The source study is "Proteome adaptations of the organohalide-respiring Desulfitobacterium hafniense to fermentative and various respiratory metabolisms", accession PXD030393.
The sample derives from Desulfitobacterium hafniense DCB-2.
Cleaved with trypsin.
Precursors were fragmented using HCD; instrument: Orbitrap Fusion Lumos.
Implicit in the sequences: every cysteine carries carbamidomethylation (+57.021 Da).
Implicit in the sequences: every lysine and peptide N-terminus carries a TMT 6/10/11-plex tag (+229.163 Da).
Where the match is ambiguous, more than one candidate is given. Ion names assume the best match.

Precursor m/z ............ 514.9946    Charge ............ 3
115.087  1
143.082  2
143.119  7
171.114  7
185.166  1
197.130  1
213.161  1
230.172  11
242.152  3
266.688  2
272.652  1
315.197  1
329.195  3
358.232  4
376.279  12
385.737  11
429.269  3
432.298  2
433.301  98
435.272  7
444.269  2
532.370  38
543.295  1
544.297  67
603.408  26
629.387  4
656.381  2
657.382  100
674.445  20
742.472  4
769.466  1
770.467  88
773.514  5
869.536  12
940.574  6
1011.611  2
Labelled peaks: int AA-CO at 115.087 | int AA at 143.082 | int VA-CO at 143.119 | int VA at 171.114 | int IV-CO at 185.166 | int IV at 213.161 | tag ion at 230.172 | int VAA at 242.152 | y3++ at 266.688 | b1+ at 358.232 | y1+ at 376.279 | b2+ at 429.269 | y2+ at 433.301 | y3+ at 532.370 | b3+ at 544.297 | y4+ at 603.408 | a4+ at 629.387 | b4+ at 657.382 | y5+ at 674.445 | a5+ at 742.472 | b5+ at 770.467 | y6+ at 773.514 | b6+ at 869.536 | b7+ at 940.574 | b8+ at 1011.611
Candidate: QADIIVAAVGK (confidence 99%)
Modified residues: only the fixed ones | Elemental formula: C64[13C]8H125N15[15N]2O19 | Theoretical neutral mass: 1541.9547 Da | Precursor error: +4.7 ppm | Explained intensity: 94% | Protein match: Bifunctional protein FolD 2 (folD2, Q24UZ7) | Species: Desulfitobacterium hafniense | Measured neutral mass: 1541.962 Da | Residues whose order the peaks leave open: none